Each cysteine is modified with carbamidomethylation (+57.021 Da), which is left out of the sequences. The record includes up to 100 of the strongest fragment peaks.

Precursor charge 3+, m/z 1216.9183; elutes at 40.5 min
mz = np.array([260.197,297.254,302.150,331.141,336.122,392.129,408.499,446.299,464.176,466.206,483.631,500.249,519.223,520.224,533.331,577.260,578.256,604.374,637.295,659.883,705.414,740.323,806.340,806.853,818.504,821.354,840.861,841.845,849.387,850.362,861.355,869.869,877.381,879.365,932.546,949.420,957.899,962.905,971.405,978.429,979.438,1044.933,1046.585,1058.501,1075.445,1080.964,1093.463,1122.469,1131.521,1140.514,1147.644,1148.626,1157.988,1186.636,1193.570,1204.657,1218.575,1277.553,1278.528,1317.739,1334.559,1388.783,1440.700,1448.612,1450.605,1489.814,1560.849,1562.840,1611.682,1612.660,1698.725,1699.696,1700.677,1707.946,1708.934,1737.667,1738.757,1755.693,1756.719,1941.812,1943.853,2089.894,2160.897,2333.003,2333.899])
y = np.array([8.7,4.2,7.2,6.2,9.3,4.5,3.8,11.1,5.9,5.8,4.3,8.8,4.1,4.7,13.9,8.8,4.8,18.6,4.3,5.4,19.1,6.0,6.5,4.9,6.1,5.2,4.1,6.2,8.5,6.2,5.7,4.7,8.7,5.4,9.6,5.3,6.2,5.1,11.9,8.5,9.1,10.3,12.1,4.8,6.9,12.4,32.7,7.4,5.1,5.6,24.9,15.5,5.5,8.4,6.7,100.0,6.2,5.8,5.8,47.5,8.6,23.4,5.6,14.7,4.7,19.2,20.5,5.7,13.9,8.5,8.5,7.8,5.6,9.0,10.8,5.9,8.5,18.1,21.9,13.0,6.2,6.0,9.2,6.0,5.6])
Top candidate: DGYQLYHTDPSGNYSGWFATAIGTNNLTASSVLK
Chance of being right: 0.99
Lower-ranked matches: n/a
Mods: none
Formula: C163H238N42O54
Mass error: +4.4 ppm
Matched intensity: 68%
Backbone bonds with an ion: 28 of 33
Neutral mass: 3647.733 Da
Stretches of unproven order: D1-Y3, P10-S11, S31-V32, L33-K34
Fragment annotation: y2 = 260.197 | SGW internal = 331.141 | b3 = 336.122 | y4 = 446.299 | b4 = 464.176 | PSGNY internal = 519.223 | y5 = 533.331 | b5 = 577.260 | y6 = 604.374 | y7 = 705.414 | b6 = 740.323 | b14^2 = 806.340 | y8 = 818.504 | b15-H2O^2 = 840.861 | a7 = 849.387 | b16-NH3^2 = 869.869 | b7 = 877.381 | y9 = 932.546 | b17-NH3^2 = 962.905 | b17^2 = 971.405 | b8 = 978.429 | b8 13C = 979.438 | b18^2 = 1044.933 | y10 = 1046.585 | b9-H2O = 1075.445 | b9 = 1093.463 | b20-NH3^2 = 1122.469 | y11 = 1147.644 | b21-NH3^2 = 1157.988 | y12-H2O = 1186.636 | y12 = 1204.657 | b11 = 1277.553 | y13 = 1317.739 | b12 = 1334.559 | y14 = 1388.783 | b13 = 1448.612 | y15 = 1489.814 | y16 = 1560.849 | b14 = 1611.682 | b15 = 1698.725 | y17 = 1707.946 | b16 = 1755.693 | b17 = 1941.812

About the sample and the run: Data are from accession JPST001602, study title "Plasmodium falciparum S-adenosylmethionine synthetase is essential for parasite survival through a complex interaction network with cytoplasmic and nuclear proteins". Sample conditions: organism: Plasmodium falciparum; strain: NF54; extract: streptavidin pull-down of biotinylated proteins; method: nanoLC-MS/MS Orbitrap Exploris 480 DDA positive mode. Protein digestion was performed with trypsin. Fragmentation used: HCD.